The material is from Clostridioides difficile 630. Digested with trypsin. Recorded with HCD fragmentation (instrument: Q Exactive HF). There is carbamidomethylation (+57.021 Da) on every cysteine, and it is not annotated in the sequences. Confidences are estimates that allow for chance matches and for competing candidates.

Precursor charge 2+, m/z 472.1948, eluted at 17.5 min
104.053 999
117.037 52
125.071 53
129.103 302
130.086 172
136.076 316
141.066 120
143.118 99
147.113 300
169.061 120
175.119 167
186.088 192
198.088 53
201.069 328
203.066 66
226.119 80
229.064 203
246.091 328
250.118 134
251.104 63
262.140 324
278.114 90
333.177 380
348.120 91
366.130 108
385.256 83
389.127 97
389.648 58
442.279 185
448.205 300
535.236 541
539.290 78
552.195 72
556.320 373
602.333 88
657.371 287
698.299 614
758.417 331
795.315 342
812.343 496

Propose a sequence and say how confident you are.
MNYSDADK (confident)

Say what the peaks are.
imm M	104.053
y1-18	129.103
y1-17	130.086
imm Y	136.076
y1	147.113
int(SD)	203.066
b2-17	229.064
b2	246.091
int(NY-28)	250.118
int(YS)	251.104
y2	262.140
int(NY)	278.114
y3	333.177
int(YSD-18)	348.120
int(YSD)	366.130
int(SDAD)	389.127
y4	448.205
y5	535.236
y6	698.299
y7-17	795.315
y7	812.343
Probable co-eluting peptide: ANTTNGPIR (2+, m/z 472.25): y1 175.119, b2 186.088, y3 385.256, y4 442.279, y5 556.320, y6 657.371, y7 758.417